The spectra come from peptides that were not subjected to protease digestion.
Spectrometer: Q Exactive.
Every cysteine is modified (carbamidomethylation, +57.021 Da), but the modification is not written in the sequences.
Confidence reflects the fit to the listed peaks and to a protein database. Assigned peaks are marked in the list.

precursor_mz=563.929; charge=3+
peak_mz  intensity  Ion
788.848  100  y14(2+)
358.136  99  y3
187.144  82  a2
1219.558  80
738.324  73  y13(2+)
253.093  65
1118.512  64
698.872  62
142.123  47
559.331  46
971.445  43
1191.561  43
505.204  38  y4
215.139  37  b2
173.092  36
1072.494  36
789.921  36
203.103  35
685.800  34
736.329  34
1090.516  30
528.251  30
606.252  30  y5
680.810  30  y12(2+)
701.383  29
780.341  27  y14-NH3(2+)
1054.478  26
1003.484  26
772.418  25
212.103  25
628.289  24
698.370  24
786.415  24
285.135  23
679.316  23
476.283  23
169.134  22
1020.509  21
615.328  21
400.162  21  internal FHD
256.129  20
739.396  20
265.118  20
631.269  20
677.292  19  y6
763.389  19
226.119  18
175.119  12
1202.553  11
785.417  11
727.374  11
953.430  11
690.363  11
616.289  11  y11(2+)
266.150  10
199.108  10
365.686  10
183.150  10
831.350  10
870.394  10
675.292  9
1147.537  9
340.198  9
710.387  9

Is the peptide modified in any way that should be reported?
No modifications to list.

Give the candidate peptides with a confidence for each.
ITDEERAPTATFHDS
Estimated confidence: 0.99
Alternatives: none found